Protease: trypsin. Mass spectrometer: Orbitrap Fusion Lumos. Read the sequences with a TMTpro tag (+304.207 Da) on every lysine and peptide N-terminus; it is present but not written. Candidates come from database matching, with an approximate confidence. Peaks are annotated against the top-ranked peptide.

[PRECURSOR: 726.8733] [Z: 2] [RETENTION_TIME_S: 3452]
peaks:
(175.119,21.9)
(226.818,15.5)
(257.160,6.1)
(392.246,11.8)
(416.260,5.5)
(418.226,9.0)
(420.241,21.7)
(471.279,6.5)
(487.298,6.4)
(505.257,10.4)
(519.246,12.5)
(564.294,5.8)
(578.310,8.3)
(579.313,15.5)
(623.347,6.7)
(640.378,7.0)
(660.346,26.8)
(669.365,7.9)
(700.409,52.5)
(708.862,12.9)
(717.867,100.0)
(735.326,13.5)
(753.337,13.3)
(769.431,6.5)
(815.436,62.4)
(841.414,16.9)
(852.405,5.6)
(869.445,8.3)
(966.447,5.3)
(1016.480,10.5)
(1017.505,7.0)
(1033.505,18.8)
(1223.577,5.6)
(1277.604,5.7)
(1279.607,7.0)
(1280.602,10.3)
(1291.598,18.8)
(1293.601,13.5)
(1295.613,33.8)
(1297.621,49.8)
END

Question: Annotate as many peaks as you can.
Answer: 175.12 -> y1; 416.26 -> y4; 487.30 -> y5; 700.41 -> y7; 815.44 -> y8; 1033.51 -> y9; 420.24 -> b1; 753.34 -> b3; 852.41 -> b4; 966.45 -> b5; 257.16 -> y2-17; 1016.48 -> y9-17; 735.33 -> b3-18; 392.25 -> a1; 717.87 -> precursor-18^2

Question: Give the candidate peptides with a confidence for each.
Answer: DW(diox)DVNAAAVR
Estimated confidence: 0.90
Runners-up: -

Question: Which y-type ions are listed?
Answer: y1, y4, y5, y7, y8 and y9.

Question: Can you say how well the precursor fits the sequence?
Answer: The calculated m/z is 726.8737, so the error is -0.6 ppm.

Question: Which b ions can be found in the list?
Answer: b1, b3, b4 and b5.

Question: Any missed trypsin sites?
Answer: No missed cleavages.